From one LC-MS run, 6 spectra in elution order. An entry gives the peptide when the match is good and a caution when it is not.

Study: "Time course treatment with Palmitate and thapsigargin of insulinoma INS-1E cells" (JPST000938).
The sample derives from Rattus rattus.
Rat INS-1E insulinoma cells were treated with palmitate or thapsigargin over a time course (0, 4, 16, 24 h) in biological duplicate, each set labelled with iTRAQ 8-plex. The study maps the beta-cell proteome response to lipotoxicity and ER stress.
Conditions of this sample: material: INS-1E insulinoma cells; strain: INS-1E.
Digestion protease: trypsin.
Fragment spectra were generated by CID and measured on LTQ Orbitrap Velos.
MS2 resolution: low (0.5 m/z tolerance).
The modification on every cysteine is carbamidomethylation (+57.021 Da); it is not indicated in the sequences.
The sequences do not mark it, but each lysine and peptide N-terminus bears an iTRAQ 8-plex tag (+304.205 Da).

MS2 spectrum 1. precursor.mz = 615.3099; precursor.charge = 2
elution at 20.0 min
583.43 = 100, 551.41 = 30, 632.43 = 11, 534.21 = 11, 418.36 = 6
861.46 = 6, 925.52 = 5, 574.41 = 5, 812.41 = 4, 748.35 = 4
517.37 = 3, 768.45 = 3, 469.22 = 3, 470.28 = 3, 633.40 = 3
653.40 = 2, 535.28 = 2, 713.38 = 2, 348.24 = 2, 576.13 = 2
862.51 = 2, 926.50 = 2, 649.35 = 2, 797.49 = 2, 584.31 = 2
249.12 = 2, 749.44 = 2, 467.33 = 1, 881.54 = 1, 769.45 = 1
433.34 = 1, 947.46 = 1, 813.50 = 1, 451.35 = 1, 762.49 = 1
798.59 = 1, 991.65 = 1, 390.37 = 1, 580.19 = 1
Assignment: LVDM[+15.9949]M[+15.9949]ER
Confidence in the match: 90%
Other possibilities: none in contention
Peak labels: 348.24 y5-H2O++, 418.36 b1+, 517.37 b2+, 632.43 b3+, 633.40 b3+ isotope, 713.38 y5+, 812.41 y6+, 813.50 y6+ isotope

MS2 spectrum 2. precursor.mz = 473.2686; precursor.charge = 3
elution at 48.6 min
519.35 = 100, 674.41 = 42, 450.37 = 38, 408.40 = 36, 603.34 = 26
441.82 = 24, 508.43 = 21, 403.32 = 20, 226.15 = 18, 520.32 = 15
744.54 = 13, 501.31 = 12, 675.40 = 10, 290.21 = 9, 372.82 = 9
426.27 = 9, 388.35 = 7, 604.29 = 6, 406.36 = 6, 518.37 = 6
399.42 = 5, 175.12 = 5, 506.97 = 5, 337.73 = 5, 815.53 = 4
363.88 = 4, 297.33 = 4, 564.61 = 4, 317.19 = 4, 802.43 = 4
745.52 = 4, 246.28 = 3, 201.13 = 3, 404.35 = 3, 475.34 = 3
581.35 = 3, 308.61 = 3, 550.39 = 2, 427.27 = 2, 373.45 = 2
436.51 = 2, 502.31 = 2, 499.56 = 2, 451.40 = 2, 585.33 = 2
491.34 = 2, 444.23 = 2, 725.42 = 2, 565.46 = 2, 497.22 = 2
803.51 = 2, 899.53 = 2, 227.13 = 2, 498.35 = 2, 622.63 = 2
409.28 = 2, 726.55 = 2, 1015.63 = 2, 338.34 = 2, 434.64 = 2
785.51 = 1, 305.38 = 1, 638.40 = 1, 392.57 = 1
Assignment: TLPQAEALDR
Confidence in the match: 99%
Other possibilities: none in contention
Peak labels: 175.12 y1+, 290.21 y2+, 337.73 y6++, 372.82 b4++, 399.42 b5-H2O++, 403.32 y3+, 404.35 y3+ isotope, 406.36 b1+, 408.40 b5++, 450.37 y8++, 491.34 a2+, 501.31 b2-H2O+, 502.31 b2-H2O+ isotope, 506.97 y9++, 508.43 b7++, 519.35 b2+, 520.32 b2+ isotope, 585.33 y5-H2O+, 603.34 y5+, 604.29 y5+ isotope, 674.41 y6+, 675.40 y6+ isotope, 744.54 b4+, 745.52 b4+ isotope, 802.43 y7+, 803.51 y7+ isotope, 815.53 b5+, 899.53 y8+, 1015.63 b7+

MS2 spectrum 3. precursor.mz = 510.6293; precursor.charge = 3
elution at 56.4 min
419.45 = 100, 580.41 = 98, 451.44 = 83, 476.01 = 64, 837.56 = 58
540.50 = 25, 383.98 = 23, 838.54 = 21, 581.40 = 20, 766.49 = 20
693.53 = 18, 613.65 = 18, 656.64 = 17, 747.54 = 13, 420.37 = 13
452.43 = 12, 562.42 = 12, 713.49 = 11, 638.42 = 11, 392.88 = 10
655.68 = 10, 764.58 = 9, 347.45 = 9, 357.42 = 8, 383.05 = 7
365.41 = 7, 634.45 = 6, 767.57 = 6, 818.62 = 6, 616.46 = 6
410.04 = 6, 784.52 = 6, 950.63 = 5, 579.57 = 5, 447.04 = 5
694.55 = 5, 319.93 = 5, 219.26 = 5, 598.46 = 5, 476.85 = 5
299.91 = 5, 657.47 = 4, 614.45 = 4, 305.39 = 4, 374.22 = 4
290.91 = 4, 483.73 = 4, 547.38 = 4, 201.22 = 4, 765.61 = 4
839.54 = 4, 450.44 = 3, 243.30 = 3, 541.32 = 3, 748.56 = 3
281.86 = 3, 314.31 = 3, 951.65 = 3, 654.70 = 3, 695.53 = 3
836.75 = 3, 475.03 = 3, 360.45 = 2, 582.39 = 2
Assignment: DAFQALEK
Confidence in the match: 99%
Other possibilities: none in contention
Peak labels: 347.45 y3++, 383.98 b4++, 419.45 b5++, 447.04 y5++, 451.44 y1+, 452.43 y1+ isotope, 476.01 b6++, 540.50 b7++, 562.42 y2-H2O+, 580.41 y2+, 581.40 y2+ isotope, 638.42 b3+, 693.53 y3+, 694.55 y3+ isotope, 747.54 y4-NH3+, 764.58 y4+, 765.61 y4+ isotope, 766.49 b4+, 767.57 b4+ isotope, 837.56 b5+, 838.54 b5+ isotope, 950.63 b6+, 951.65 b6+ isotope

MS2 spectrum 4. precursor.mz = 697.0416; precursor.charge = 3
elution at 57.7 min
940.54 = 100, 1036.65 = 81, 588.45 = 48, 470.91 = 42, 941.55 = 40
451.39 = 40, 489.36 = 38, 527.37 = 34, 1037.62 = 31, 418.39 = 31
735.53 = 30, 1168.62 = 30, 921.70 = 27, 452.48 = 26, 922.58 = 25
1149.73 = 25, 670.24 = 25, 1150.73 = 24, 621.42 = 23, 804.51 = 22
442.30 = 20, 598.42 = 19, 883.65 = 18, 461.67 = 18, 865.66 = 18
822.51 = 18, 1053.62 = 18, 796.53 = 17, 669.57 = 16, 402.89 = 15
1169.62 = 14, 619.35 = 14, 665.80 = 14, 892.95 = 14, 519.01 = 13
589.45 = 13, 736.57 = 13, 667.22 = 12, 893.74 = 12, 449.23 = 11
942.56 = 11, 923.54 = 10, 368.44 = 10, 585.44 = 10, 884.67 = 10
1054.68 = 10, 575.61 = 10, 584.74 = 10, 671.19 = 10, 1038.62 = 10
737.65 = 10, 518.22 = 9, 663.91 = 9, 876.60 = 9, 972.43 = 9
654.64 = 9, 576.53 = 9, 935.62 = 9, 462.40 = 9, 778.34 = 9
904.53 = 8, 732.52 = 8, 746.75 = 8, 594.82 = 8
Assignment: M[+15.9949]TGWSGLFIEVPLYR
Confidence in the match: 50%
Other possibilities: none in contention
Peak labels: 451.39 y3+, 470.91 b6++, 519.01 y8++, 527.37 b7++, 575.61 y9++, 594.82 y10-H2O++, 796.53 b4+, 876.60 b13++, 883.65 b5+, 884.67 b5+ isotope, 940.54 b6+, 941.55 b6+ isotope, 1036.65 y8+, 1037.62 y8+ isotope, 1053.62 b7+, 1054.68 b7+ isotope, 1149.73 y9+

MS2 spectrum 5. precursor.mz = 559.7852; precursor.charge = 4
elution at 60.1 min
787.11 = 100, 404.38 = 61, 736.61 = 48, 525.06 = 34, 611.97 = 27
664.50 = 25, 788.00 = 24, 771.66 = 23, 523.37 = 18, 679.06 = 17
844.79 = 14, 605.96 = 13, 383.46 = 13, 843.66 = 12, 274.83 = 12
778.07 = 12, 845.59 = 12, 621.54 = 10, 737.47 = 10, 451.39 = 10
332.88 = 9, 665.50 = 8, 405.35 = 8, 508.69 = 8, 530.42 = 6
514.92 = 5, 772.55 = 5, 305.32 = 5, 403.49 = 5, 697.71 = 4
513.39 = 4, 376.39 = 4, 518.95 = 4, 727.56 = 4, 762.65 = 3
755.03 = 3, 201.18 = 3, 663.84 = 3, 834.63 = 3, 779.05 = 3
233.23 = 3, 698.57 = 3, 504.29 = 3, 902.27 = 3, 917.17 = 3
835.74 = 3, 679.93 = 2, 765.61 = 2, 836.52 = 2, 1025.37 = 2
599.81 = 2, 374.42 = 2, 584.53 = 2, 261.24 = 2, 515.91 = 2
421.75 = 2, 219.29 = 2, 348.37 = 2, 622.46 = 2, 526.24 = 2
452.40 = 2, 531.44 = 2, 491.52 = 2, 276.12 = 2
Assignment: VFITDDFHDM[+15.9949]M[+15.9949]PK
Confidence in the match: 99%
Other possibilities: none in contention
Peak labels: 274.83 y2++, 332.88 b3++, 376.39 a1+, 383.46 b4++, 404.38 b1+, 405.35 b1+ isotope, 451.39 y1+, 452.40 y1+ isotope, 523.37 a2+, 525.06 y10+++, 530.42 y2-H2O+, 531.44 y2-H2O+ isotope, 611.97 y12+++, 621.54 y7++, 664.50 b3+, 665.50 b3+ isotope, 679.06 y8++, 736.61 y9++, 765.61 b4+, 771.66 b10++, 778.07 y10-H2O++, 787.11 y10++, 843.66 y11++, 844.79 b11++, 917.17 y12++

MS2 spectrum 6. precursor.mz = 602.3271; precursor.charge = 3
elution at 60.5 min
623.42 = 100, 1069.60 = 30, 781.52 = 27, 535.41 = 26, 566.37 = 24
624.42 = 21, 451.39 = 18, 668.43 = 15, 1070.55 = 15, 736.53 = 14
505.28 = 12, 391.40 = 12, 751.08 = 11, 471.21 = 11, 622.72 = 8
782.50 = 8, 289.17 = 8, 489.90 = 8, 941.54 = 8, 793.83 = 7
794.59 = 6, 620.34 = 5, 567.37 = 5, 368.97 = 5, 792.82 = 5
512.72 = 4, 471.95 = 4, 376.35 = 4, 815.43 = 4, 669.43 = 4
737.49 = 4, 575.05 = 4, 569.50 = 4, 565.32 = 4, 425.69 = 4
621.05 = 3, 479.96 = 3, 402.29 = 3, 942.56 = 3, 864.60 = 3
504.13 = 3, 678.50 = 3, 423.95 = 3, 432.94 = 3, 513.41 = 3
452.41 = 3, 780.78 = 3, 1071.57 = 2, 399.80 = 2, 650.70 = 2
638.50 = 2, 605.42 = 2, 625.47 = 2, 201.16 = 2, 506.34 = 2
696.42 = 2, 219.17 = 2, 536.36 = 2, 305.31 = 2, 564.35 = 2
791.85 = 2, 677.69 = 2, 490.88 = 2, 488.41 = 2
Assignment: AEYLCQIGDK
Confidence in the match: 99%
Other possibilities: none in contention
Peak labels: 376.35 b1+, 391.40 b4++, 432.94 y5++, 451.39 y1+, 452.41 y1+ isotope, 471.21 b5++, 505.28 b2+, 506.34 b2+ isotope, 535.41 b6++, 566.37 y2+, 567.37 y2+ isotope, 569.50 y7++, 605.42 y3-H2O+, 620.34 b8++, 623.42 y3+, 624.42 y3+ isotope, 668.43 b3+, 669.43 b3+ isotope, 736.53 y4+, 737.49 y4+ isotope, 781.52 b4+, 782.50 b4+ isotope, 864.60 y5+, 941.54 b5+, 942.56 b5+ isotope, 1069.60 b6+, 1070.55 b6+ isotope